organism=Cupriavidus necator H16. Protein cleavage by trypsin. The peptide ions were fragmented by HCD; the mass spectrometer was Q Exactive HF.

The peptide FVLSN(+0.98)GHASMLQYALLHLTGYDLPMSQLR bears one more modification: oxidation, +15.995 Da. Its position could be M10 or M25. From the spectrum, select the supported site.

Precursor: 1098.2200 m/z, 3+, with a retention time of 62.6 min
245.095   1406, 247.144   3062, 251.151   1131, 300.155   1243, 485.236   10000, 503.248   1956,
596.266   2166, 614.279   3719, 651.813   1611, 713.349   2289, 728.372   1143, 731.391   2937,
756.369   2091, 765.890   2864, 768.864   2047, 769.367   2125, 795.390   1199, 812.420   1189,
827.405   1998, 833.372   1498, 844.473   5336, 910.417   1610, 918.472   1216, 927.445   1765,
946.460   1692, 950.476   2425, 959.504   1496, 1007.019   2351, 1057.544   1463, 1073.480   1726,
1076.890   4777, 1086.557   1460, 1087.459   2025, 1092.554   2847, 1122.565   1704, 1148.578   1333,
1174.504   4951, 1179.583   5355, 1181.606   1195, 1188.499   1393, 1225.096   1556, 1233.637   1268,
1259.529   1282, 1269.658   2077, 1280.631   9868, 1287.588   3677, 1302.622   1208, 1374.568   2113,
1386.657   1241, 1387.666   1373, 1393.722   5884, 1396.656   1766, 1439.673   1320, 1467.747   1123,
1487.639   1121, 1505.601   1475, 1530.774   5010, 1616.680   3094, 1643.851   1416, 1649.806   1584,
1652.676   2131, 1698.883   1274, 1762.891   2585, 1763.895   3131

The site is M10, that is, FVLSN(+0.98)GHASM(+15.99)LQYALLHLTGYDLPMSQLR. Ion evidence (y10 at 1179.583, y11 at 1280.631 and y12 at 1393.722) fits M10, not M25.

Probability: 90%
Assigned peaks: 731.391 (y6); 844.473 (y7 +L); 959.504 (y8 +D); 1122.565 (y9 +Y); 1179.583 (y10 +G); 1280.631 (y11 +T); 1393.722 (y12 +L); 1530.774 (y13 +H); 765.890 (y13^2+); 1643.851 (y14 +L); 1233.637 (y21^2+); 247.144 (b2 +FV); 756.369 (b7); 827.405 (b8 +A); 1302.622 (b12); 651.813 (b12^2+); 768.864 (b14^2+ +YA); 1649.806 (b15 +L); 1762.891 (b16 +L); 950.476 (b17^2+ +H); 1007.019 (b18^2+ +L); 1057.544 (b19^2+ +T); 1225.096 (b22^2+ +GYD); 1181.606 (y20-17^2+); 1698.883 (b16-64); 728.372 (a7); 1076.890 (precursor-64^3+); 1092.554 (precursor-17^3+); 251.151 (int. LH); 769.367 (b14^2+ 13C); 1763.895 (b16 13C)